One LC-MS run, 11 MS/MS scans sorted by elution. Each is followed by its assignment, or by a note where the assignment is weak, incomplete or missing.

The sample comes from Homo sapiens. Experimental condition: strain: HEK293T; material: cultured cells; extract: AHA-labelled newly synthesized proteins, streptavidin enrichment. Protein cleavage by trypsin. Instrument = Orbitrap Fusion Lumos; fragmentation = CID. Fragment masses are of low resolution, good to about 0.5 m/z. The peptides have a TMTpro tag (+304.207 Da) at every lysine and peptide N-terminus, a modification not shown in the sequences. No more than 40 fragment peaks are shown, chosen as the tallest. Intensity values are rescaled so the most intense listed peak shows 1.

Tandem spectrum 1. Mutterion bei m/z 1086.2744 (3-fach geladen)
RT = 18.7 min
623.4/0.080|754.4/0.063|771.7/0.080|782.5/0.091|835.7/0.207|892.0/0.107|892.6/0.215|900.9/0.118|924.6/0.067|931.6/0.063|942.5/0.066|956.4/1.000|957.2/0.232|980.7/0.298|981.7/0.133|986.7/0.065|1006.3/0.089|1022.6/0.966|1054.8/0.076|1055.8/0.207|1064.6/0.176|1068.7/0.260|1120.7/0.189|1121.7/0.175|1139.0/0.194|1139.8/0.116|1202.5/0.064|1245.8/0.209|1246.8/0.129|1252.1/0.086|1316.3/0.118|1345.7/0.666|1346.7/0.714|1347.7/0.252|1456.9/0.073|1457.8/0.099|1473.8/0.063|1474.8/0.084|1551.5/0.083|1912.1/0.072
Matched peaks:
| m/z | ion |
|---|---|
| 623.4 | b6++ |
| 754.4 | y7 |
| 892.6 | b11++ |
| 924.6 | y9 |
| 956.4 | b12++ |
| 980.7 | b3 |
| 981.7 | b3 iso1 |
| 1120.7 | y11 |
| 1139.0 | y22++ |
| 1202.5 | b17++ |
| 1245.8 | b6 |
| 1246.8 | b6 iso1 |
| 1252.1 | b18++ |
| 1316.3 | b19++ |
| 1345.7 | y13 |
| 1456.9 | y14-NH3 |
| 1457.8 | b22++ |
| 1473.8 | y14 |
| 1912.1 | b12 |
Best match: NKEPPAPAQ(+0.98)QLQPQPVAVQGPEPAR (very low); NKEPPAPAQQ(+0.98)LQPQPVAVQGPEPAR (very low); NKEPPAPAQQLQ(+0.98)PQPVAVQGPEPAR (very low)
The site of the modification is ambiguous.
Measured neutral mass: 3255.801 Da

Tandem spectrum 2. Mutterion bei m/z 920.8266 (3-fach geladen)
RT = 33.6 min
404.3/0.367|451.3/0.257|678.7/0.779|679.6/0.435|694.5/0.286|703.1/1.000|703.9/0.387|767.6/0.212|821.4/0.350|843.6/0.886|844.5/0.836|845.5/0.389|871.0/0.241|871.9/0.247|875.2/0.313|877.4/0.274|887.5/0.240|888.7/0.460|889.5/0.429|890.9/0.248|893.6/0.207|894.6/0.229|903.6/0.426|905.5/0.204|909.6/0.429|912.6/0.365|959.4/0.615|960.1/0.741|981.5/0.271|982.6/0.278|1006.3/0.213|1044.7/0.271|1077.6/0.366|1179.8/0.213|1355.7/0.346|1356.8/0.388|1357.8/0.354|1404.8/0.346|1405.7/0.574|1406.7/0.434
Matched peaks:
| m/z | ion |
|---|---|
| 404.3 | b1 |
| 451.3 | y1 |
| 678.7 | b11++ |
| 694.5 | y4 |
| 703.1 | y12++ |
| 767.6 | y13++ |
| 843.6 | b6 |
| 875.2 | y15++ |
| 877.4 | y6-NH3 |
| 894.6 | y6 |
| 959.4 | y17++ |
| 960.1 | b18-H2O++ |
| 981.5 | y7 |
| 1355.7 | b11 |
| 1404.8 | y12 |
Best match: VPSALAPASQEPSPAASAEADGK with an M+1 precursor (medium); VPSALAPASQ(+0.98)EPSPAASAEADGK (very low)
The 1 Da shift has two readings: isotope or deamidation.
Measured neutral mass: 2759.458 Da (M+1 peak)

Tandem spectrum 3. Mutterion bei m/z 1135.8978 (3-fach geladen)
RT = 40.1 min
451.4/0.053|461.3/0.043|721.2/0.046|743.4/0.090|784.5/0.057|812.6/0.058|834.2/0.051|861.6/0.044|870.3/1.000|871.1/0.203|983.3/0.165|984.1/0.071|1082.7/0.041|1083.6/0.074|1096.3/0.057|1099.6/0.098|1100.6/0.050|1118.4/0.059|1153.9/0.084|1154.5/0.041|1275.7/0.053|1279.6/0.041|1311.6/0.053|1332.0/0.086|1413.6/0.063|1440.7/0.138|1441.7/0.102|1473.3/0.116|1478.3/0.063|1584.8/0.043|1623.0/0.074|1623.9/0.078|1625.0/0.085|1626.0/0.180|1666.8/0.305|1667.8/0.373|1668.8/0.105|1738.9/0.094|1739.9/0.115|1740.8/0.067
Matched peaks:
| m/z | ion |
|---|---|
| 451.4 | y1 |
| 461.3 | b1 |
| 743.4 | y3 |
| 784.5 | b4 |
| 834.2 | y11++ |
| 861.6 | b12-H2O++ |
| 870.3 | b12++ |
| 983.3 | b14++ |
| 1082.7 | y6-NH3 |
| 1083.6 | b7 |
| 1099.6 | y6 |
| 1100.6 | y6 iso1 |
| 1154.5 | b17++ |
| 1275.7 | b19++ |
| 1311.6 | y19++ |
| 1332.0 | b20++ |
| 1413.6 | b21++ |
| 1440.7 | y9 |
| 1441.7 | y9 iso1 |
| 1473.3 | y22++ |
| 1478.3 | b22++ |
| 1625.0 | b11 |
| 1666.8 | y11 |
| 1667.8 | y11 iso1 |
| 1739.9 | b12 |
| 1740.8 | b12 iso1 |
Best match: RPPEPTTPWQ(+0.98)EDPEPEDENLYEK (low); RPPEPTTPWQEDPEPEDEN(+0.98)LYEK (very low); RPPEPTTPWQEDPEPEDENLYEK with an M+1 precursor (very low)
Measured neutral mass: 3404.672 Da

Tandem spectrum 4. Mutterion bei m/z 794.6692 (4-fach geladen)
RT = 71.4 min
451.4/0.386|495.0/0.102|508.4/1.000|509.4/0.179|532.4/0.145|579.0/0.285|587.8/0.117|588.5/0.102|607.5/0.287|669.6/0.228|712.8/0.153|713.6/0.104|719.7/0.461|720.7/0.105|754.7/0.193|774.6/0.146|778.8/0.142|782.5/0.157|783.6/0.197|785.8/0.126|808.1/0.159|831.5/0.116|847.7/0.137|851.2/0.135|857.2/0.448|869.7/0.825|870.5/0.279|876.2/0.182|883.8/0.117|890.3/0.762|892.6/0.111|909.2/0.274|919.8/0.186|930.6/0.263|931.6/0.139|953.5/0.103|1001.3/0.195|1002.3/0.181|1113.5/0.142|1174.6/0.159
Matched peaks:
| m/z | ion |
|---|---|
| 451.4 | y1 |
| 508.4 | y2 |
| 509.4 | y2 iso1 |
| 607.5 | y3 |
| 719.7 | y11++ |
| 783.6 | y12++ |
| 847.7 | y13++ |
| 869.7 | b14++ |
| 876.2 | y14++ |
| 909.2 | b15-H2O++ |
| 919.8 | y15++ |
| 1001.3 | y16++ |
| 1174.6 | b9 |
Best match: YGGPPPDSVYSGQQPSVGTEIFVGK with an M+1 precursor (fairly high)
Measured neutral mass: 3174.648 Da (M+1 peak)

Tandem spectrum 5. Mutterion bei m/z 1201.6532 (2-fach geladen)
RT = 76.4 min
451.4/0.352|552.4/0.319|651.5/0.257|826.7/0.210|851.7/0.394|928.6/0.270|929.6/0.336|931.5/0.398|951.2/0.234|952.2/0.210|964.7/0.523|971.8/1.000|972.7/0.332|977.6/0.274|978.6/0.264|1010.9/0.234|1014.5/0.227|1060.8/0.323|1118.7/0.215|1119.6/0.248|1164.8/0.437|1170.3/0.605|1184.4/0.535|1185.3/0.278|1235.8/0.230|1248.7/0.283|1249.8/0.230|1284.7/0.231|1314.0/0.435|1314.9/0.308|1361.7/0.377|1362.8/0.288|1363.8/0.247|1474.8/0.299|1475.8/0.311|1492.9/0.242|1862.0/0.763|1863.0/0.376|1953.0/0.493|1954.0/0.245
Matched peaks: no ion series assigned
Best match: unknown
Measured neutral mass: 2401.292 Da

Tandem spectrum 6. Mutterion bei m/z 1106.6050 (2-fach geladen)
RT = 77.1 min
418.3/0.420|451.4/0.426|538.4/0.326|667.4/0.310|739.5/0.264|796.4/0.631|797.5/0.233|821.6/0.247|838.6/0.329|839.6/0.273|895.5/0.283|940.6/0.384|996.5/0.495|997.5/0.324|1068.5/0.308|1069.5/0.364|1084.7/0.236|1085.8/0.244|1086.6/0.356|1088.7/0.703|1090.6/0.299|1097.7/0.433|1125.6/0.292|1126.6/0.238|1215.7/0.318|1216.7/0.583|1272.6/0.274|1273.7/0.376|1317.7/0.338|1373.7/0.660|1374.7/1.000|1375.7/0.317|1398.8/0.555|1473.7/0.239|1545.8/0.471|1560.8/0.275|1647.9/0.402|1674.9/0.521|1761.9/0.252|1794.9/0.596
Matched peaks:
| m/z | ion |
|---|---|
| 418.3 | b1 |
| 451.4 | y1 |
| 538.4 | y2 |
| 667.4 | y3 |
| 739.5 | b4 |
| 796.4 | y4 |
| 797.5 | y4 iso1 |
| 821.6 | b5-NH3 |
| 838.6 | b5 |
| 895.5 | y5 |
| 996.5 | y6 |
| 997.5 | y6 iso1 |
| 1086.6 | b7 |
| 1125.6 | y7 |
| 1126.6 | y7 iso1 |
| 1215.7 | b8 |
| 1272.6 | y8 |
| 1373.7 | y9 |
Best match: LFSSVTFETVEESK with an M+1 precursor (high)
Measured neutral mass: 2211.195 Da (M+1 peak)

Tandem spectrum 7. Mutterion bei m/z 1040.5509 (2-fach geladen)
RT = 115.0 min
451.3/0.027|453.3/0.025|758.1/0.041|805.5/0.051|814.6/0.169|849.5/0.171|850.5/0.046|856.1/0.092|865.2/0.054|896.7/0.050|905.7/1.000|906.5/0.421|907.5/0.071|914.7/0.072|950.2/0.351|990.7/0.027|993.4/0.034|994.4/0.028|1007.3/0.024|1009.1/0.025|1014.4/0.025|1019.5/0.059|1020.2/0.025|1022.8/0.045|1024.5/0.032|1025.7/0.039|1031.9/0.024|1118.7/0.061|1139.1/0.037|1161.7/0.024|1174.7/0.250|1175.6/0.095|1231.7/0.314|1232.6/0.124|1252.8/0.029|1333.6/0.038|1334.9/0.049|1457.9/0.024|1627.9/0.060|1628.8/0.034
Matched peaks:
| m/z | ion |
|---|---|
| 453.3 | y4 |
| 849.5 | y8 |
| 850.5 | y8 iso1 |
| 1118.7 | b8 |
| 1174.7 | y11 |
| 1175.6 | y11 iso1 |
| 1231.7 | b9 |
| 1232.6 | b9 iso1 |
| 1457.9 | b11 |
| 1627.9 | b13 |
| 1628.8 | b13 iso1 |
Best match: NFSGPVPDLPEGITVAY (fairly high)
Error: +1.1 ppm
Measured neutral mass: 2079.087 Da
Cleavage: one end was not made by the enzyme

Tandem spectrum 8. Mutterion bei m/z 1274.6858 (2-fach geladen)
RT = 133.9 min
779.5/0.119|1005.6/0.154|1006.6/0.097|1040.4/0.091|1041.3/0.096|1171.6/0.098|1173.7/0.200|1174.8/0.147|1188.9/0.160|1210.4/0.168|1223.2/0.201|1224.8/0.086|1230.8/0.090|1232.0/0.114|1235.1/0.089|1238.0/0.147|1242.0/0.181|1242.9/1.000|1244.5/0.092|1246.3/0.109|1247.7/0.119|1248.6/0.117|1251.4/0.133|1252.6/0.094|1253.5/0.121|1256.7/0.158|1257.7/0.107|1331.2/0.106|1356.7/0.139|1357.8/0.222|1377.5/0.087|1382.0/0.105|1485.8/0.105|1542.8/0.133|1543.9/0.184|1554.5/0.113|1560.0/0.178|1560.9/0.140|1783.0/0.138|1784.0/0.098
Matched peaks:
| m/z | ion |
|---|---|
| 779.5 | b4 |
| 1005.6 | b6 |
| 1006.6 | b6 iso1 |
| 1173.7 | b8-H2O |
| 1174.8 | b8-H2O iso1 |
| 1356.7 | y9 |
| 1542.8 | y11 |
Best match: MVEDLISVGEEESFNLK with an M+1 precursor (fairly high)
Measured neutral mass: 2547.357 Da (M+1 peak)

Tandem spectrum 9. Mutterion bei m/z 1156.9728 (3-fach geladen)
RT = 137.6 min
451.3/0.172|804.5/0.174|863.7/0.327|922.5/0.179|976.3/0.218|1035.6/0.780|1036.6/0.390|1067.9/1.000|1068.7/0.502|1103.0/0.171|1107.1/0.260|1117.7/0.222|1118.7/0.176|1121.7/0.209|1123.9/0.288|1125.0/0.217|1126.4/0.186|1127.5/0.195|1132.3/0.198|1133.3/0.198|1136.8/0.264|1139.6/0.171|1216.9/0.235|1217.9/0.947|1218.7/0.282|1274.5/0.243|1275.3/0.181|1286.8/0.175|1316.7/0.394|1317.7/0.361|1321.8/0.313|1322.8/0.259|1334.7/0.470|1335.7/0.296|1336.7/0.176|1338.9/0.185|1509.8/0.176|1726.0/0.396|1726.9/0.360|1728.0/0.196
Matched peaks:
| m/z | ion |
|---|---|
| 451.3 | y1 |
| 804.5 | y4 |
| 922.5 | b6 |
| 1035.6 | b7 |
| 1036.6 | b7 iso1 |
| 1067.9 | y17++ or b18-H2O++ |
| 1217.9 | y20++ |
| 1274.5 | y21++ |
| 1316.7 | b10-H2O |
| 1317.7 | y9 |
| 1334.7 | b10 |
| 1335.7 | b10 iso1 |
| 1509.8 | b26++ |
Best match: SGAESWLPTTPPTIPQALN(+0.98)IITAHSEK (low); SGAESWLPTTPPTIPQALNIITAHSEK with an M+1 precursor (very low); SGAESWLPTTPPTIPQ(+0.98)ALNIITAHSEK (very low)
The 1 Da shift has two readings: isotope or deamidation.
Measured neutral mass: 3467.897 Da

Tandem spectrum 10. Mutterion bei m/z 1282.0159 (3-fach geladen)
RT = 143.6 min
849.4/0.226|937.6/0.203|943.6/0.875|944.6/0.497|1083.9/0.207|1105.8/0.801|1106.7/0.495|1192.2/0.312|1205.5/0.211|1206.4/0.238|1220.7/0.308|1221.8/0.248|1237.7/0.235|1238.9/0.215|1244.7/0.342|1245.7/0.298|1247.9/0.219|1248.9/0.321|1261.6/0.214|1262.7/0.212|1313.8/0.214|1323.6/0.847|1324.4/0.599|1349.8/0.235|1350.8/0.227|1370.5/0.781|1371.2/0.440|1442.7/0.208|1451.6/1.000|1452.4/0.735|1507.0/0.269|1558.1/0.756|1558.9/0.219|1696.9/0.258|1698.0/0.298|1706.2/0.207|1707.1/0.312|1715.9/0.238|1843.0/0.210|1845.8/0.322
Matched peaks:
| m/z | ion |
|---|---|
| 943.6 | b5 |
| 944.6 | b5 iso1 |
| 1105.8 | y9 |
| 1106.7 | y9 iso1 |
| 1220.7 | y10 |
| 1221.8 | y10 iso1 |
| 1349.8 | y11 |
| 1350.8 | y11 iso1 |
| 1370.5 | b21++ |
| 1451.6 | y25++ |
| 1696.9 | y14 |
Best match: SIYFQPPSFYVSAQDLPHIEN(+0.98)GGVAVLTGK (low)
Measured neutral mass: 3843.026 Da

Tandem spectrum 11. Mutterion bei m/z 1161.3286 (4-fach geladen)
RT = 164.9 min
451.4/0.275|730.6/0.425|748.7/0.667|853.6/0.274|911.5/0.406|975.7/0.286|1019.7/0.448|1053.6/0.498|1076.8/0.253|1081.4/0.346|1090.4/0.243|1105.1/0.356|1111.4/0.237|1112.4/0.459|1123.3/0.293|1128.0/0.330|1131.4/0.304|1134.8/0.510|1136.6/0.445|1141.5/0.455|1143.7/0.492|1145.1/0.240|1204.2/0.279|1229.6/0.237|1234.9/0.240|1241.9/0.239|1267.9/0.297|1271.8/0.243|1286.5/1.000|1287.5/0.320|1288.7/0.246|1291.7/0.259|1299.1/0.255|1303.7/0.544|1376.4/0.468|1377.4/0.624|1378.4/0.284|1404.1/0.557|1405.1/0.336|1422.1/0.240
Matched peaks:
| m/z | ion |
|---|---|
| 451.4 | y1 |
| 730.6 | b4 |
| 748.7 | y10++ |
| 853.6 | y12++ |
| 975.7 | y14++ |
| 1136.6 | b17-H2O++ |
Best match: QLAIPLYDMEATFAEYEEWSEDPIPESVIQNYNK with an M+1 precursor (low); QLAIPLYDMEATFAEYEEWSEDPIPESVIQN(+0.98)YNK (very low)
The 1 Da shift has two readings: isotope or deamidation.
Measured neutral mass: 4641.285 Da (M+1 peak)